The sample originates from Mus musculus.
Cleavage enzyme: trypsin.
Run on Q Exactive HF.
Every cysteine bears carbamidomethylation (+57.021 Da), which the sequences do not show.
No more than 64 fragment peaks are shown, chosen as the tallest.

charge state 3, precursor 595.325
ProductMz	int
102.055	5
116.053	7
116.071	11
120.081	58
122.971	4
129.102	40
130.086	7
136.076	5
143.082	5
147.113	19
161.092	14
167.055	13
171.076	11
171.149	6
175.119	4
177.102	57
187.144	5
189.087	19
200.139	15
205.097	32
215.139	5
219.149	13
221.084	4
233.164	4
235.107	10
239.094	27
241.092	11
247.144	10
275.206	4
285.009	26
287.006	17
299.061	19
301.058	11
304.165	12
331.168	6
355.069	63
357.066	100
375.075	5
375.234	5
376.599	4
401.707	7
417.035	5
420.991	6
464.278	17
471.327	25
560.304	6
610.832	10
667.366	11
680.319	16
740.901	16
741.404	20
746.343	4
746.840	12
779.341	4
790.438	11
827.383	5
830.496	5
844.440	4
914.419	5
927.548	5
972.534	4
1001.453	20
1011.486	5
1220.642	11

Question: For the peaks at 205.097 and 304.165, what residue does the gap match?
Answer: The spacing of 99.068 matches valine (V), whose residue mass is 99.068.

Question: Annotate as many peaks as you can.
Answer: 147.113 = y(1), 275.206 = y(2), 471.327 = y(4), 844.440 = y(7), 972.534 = y(8), 560.304 = y(9)++, 1220.642 = y(10), 610.832 = y(10)++, 667.366 = y(11)++, 740.901 = y(12)++, 790.438 = y(13)++, 205.097 = b(2), 304.165 = b(3), 129.102 = y(1)-H2O, 130.086 = y(1)-NH3, 177.102 = a(2), 102.055 = Imm-E, 120.081 = Imm-F, 741.404 = y(12)++ isotope

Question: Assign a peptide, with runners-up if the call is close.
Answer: GFVFITFKEEDPVKK
Estimated confidence: high

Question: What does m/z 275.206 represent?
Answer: What appears at m/z 275.206 is y(2), namely the last 2 residues (KK), charge 1+.

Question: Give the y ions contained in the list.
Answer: y1, y2, y4, y7, y8, y9, y10, y11, y12 and y13.

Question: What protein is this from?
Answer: Heterogeneous nuclear ribonucleoprotein A/B (Hnrnpab, Q99020), residues 201 to 215.

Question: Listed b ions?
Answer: b2 and b3.